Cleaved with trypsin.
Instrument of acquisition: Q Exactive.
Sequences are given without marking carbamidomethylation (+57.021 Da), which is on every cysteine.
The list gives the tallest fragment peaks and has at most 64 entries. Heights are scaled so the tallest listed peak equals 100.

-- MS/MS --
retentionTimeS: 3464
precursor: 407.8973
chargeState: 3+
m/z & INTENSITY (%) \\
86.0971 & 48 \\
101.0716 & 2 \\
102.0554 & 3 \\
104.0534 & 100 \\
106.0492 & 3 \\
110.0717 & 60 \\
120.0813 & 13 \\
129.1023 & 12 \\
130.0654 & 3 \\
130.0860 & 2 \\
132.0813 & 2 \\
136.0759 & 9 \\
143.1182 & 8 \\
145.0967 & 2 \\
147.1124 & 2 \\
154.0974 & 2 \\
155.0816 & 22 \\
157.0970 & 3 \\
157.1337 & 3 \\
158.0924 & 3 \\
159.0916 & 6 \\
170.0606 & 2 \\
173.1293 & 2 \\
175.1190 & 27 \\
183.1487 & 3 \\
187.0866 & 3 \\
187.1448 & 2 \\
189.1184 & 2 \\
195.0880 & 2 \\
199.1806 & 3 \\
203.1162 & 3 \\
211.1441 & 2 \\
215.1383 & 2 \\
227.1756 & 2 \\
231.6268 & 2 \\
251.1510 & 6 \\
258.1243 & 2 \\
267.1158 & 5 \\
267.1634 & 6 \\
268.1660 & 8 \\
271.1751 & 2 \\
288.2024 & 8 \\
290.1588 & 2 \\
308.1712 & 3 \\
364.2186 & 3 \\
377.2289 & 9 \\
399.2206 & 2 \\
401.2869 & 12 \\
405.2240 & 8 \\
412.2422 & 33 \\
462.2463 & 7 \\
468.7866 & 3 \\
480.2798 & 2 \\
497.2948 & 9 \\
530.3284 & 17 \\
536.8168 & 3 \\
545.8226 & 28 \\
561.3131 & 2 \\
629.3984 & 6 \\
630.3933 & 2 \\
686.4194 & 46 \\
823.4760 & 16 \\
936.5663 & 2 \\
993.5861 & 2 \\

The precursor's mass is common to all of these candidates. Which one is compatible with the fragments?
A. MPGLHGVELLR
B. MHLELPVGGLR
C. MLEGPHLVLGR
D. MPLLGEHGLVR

Answer: A
Matched b and y ions by option: 13 for A, 3 for B, 2 for C and 4 for D.

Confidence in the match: 99%
Labelled peaks:
imm M: 104.05
imm H: 110.07
imm L/I: 86.10
y6: 686.42
y7^2: 412.24
y10^2: 545.82
y1: 175.12
int(PG): 155.08
y4: 530.33
y7: 823.48
int(GV-CO): 129.10
y3: 401.29
y9^2: 497.29
int(PGLH): 405.22
y2: 288.20
int(PGL): 268.17
int(PGLHG): 462.25
int(LH): 251.15
y5: 629.40
y10^3: 364.22
int(GLH): 308.17
y8^2: 468.79
y10-H2O^2: 536.82
y1-NH3: 158.09
imm E: 102.06
int(GV): 157.10
int(LL-CO): 199.18
int(HG): 195.09
y8: 936.57
int(PGLHGV): 561.31
y9: 993.59
a3: 258.12
int(LL): 227.18
y2-NH3: 271.18
int(GVEL): 399.22